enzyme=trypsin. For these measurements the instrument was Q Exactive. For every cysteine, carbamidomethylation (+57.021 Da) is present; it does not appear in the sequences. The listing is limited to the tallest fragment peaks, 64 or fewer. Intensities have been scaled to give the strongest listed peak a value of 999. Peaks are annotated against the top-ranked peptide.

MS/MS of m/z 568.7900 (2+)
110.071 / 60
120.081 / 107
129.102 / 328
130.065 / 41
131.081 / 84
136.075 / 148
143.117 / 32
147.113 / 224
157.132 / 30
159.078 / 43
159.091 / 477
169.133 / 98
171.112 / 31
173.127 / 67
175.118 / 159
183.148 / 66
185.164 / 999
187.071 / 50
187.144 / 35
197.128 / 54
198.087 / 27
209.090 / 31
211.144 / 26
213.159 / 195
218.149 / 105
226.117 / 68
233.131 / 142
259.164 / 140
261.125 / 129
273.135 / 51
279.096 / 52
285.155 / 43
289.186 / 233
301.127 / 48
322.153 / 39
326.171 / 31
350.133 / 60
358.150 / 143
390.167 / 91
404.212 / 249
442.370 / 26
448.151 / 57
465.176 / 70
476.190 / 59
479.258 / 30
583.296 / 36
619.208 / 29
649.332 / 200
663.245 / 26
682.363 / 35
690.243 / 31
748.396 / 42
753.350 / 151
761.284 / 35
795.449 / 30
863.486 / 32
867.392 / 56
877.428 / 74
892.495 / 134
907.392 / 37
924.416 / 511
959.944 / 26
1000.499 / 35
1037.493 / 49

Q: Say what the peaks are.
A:
  147.113 y1
  218.149 y2
  289.186 y3
  404.212 y4
  753.350 y6
  867.392 y7
  924.416 y8
  1037.493 y9
  213.159 b2
  129.102 y1-H2O
  907.392 y8-NH3
  185.164 a2
  143.117 internal LG-CO
  159.078 internal DA-CO
  171.112 internal LG
  187.071 internal DA
  273.135 internal NW-CO
  279.096 internal YD
  285.155 internal LGN
  301.127 internal NW
  350.133 internal YDA
  358.150 internal GNW
  465.176 internal WYD
  136.075 Y immonium
  159.091 W immonium

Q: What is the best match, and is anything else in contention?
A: VLGNWYDAAK
Estimated probability: 0.90
Other possibilities: IVGNWYDAAK [0.10]
The fragments do not clearly separate these candidates.
Probable co-eluting peptide: DKPLVFFNR, 2+, precursor 568.32. Ions: y1 175.118, y4 583.296, y5 682.363, y6 795.449, y7 892.495